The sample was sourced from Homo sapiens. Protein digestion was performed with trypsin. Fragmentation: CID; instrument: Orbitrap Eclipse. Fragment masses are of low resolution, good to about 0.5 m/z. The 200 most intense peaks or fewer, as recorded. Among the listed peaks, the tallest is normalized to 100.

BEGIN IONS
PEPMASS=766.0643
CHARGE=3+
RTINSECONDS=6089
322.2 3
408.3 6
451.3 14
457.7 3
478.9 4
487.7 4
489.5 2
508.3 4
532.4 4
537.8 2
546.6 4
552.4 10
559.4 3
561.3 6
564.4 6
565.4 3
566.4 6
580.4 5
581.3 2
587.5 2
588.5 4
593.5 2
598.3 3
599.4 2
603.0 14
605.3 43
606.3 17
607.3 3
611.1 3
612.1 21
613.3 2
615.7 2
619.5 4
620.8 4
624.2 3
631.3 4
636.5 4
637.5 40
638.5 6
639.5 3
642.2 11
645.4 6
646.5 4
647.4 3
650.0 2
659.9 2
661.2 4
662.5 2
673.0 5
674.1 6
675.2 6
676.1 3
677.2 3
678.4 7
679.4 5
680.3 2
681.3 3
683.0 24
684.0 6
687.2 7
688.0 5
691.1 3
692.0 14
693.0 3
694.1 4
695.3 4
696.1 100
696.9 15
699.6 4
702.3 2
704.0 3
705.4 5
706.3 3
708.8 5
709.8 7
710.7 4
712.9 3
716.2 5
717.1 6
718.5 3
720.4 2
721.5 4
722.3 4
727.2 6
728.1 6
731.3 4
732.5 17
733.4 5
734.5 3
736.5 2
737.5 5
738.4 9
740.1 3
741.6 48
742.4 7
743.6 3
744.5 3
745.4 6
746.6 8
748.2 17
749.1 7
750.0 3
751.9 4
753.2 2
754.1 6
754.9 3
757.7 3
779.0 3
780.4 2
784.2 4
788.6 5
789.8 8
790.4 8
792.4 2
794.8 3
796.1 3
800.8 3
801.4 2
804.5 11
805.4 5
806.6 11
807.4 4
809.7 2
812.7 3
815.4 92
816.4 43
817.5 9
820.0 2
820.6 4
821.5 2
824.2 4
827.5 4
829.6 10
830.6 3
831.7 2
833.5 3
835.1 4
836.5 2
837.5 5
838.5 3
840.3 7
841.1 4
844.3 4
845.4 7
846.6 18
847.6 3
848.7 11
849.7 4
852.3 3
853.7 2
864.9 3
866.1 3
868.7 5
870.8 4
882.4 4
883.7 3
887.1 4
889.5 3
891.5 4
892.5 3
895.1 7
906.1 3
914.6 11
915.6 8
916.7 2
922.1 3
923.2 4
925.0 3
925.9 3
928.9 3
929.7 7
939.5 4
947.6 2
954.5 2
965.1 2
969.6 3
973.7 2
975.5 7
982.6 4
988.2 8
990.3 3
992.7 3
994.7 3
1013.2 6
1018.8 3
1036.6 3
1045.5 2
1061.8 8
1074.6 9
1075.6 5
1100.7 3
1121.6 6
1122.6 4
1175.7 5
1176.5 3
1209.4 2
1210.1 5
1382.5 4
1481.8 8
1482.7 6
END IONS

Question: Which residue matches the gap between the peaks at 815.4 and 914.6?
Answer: The gap amounts to 99.2; the matching residue is valine (V) at residue mass 99.1.

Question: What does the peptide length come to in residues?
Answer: 16 residues.

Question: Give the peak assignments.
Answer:
y2: 322.2
y3: 508.3
b8-H2O^2+: 603.0
y4: 605.3
y4 iso1: 606.3
b8^2+: 612.1
b9-H2O^2+: 683.0
b9^2+: 692.0
b3: 705.4
b3 iso1: 706.3
y5: 718.5
b10-H2O^2+: 732.5
b10^2+: 741.6
b11^2+: 789.8
b4: 804.5
b4 iso1: 805.4
y6: 815.4
y6 iso1: 816.4
b12^2+: 846.6
b5: 891.5
y7: 914.6
y7 iso1: 915.6
y8: 1074.6
y8 iso1: 1075.6
b7: 1121.6
b7 iso1: 1122.6
b10: 1481.8
b10 iso1: 1482.7

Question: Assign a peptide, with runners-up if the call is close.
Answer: {"[TMTpro]-VWDVSTETC[Carbamidomethyl]VPLPWFR": "99%"}